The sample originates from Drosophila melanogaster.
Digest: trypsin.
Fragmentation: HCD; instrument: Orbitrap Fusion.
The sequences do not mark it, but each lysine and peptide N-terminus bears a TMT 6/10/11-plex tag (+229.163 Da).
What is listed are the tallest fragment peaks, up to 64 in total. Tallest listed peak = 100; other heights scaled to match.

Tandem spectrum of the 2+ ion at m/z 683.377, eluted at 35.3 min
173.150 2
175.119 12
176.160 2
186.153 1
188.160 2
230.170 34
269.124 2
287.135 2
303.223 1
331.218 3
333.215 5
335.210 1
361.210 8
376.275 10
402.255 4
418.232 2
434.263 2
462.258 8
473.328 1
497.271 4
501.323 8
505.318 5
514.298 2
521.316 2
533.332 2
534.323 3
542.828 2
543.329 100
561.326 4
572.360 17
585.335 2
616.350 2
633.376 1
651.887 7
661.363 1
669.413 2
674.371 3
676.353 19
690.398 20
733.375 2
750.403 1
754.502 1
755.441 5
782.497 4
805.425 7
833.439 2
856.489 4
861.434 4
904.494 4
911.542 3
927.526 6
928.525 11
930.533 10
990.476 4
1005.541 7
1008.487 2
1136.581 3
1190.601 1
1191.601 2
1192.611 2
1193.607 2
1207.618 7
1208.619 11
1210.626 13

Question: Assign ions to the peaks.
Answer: 376.275 [y1 +K] | 505.318 [y2 +E] | 633.376 [y3 +Q] | 690.398 [y4 +G] | 805.425 [y5 +D] | 904.494 [y6 +V] | 1005.541 [y7 +T] | 361.210 [b1 +M] | 462.258 [b2 +T] | 561.326 [b3 +V] | 676.353 [b4 +D] | 733.375 [b5 +G] | 861.434 [b6 +Q] | 990.476 [b7 +E] | 616.350 [y3-NH3] | 333.215 [a1] | 434.263 [a2] | 533.332 [a3] | 833.439 [a6] | 674.371 [prec-H2O++] | 230.170 [cleaved tag]

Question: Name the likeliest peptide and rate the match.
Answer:
  MTVDGQEK (99%)

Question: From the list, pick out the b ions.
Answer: b1, b2, b3, b4, b5, b6 and b7.

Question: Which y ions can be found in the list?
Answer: y1, y2, y3, y4, y5, y6 and y7.